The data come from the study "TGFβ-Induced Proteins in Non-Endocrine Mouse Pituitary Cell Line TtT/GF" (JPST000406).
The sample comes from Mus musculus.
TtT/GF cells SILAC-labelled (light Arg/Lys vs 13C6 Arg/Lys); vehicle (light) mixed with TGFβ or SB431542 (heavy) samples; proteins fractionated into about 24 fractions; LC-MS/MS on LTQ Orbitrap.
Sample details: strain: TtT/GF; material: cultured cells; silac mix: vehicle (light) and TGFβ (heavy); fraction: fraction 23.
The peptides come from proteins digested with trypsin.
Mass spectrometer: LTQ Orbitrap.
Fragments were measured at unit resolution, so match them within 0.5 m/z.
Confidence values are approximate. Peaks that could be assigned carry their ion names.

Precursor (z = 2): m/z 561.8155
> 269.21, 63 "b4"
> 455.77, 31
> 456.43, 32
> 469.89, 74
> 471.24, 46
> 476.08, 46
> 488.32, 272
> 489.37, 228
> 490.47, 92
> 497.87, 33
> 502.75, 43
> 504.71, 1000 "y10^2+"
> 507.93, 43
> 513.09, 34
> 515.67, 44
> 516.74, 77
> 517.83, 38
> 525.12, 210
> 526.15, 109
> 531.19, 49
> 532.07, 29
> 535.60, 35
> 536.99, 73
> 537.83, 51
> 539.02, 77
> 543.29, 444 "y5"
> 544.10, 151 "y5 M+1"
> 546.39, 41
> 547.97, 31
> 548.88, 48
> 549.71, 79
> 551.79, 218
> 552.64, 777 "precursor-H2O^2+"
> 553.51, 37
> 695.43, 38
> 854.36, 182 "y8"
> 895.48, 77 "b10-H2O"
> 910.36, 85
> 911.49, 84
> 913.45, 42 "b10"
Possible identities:
- GGPGPTLSFVGK(+6.02) (99%)
Chemical formula: C45[13C]6H81N13O15; Calculated monoisotopic mass: 1121.6176 Da; Precursor error: -1.1 ppm; Matched intensity: 53%; Cleavages seen: 4 of 11; From protein: Telomerase RNA component interacting RNase (Trir, Q9D735); Residues: 104-115; Precursor neutral mass: 1121.616 Da